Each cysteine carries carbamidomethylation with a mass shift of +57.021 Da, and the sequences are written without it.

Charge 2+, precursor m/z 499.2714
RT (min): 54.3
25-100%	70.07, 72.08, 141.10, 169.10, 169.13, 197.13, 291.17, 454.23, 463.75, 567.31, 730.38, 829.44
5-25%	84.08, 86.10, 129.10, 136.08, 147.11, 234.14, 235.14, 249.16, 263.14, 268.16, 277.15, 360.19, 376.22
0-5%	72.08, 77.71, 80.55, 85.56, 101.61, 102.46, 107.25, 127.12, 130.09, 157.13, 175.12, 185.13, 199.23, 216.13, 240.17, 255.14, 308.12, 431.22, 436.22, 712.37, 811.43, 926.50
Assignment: APVYIYGSK
Reliability: very high, 99%
Elemental formula: C48H72N10O13; Theoretical neutral mass: 996.5280 Da; Mass error: +0.2 ppm; Backbone bonds with an ion: 8 of 8; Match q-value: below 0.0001; Species: Bacillus atrophaeus
What each peak is: 70.07 immonium P, 72.08 immonium V, 84.08 immonium K-NH3, 86.10 immonium L/I, 129.10 y1-H2O, 130.09 y1-NH3, 136.08 immonium Y, 141.10 a2, 147.11 y1, 169.10 b2, 169.13 int(PV-CO), 197.13 int(PV), 216.13 y2-H2O, 234.14 y2, 235.14 int(VY-CO), 240.17 a3, 249.16 int(YI-CO), 263.14 int(VY), 268.16 b3, 277.15 int(YI), 291.17 y3, 308.12 int(YGS), 360.19 int(PVY), 376.22 int(VYI), 431.22 b4, 436.22 y4-H2O, 454.23 y4, 463.75 y8 2+, 567.31 y5, 712.37 y6-H2O, 730.38 y6, 811.43 y7-H2O, 829.44 y7, 926.50 y8

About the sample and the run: Source species: Bacillus atrophaeus ATCC 9372. Sample conditions: strain: ATCC 9372; material: spores; extract: SDS-PAGE single band, trypsin digest. Protease: trypsin. Spectra were acquired on Q Exactive HF.